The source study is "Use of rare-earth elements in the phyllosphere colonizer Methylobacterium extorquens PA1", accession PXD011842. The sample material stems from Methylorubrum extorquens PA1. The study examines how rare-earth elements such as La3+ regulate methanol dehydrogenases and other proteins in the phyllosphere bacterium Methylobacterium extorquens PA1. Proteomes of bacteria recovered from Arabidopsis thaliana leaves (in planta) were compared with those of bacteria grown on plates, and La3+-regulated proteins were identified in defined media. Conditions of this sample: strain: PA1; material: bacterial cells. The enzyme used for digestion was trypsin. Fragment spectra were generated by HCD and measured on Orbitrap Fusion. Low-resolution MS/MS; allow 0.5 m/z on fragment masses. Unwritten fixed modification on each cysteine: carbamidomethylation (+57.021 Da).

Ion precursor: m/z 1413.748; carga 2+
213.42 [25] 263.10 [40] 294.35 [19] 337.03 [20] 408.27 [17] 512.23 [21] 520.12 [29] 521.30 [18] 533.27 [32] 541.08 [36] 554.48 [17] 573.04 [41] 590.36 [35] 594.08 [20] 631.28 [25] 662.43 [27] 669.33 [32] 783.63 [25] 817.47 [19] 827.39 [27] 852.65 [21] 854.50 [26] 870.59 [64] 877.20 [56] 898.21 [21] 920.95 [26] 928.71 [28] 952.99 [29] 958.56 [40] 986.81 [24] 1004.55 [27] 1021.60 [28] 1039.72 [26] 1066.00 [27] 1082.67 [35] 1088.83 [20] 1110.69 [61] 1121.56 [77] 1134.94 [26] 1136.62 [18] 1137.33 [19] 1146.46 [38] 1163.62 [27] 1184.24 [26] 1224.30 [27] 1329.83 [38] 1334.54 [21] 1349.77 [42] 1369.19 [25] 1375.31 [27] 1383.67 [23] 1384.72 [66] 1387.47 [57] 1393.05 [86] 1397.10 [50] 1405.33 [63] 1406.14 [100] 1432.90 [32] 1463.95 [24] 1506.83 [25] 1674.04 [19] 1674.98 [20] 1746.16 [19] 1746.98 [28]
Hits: unassigned
Measured neutral mass: 2825.481 Da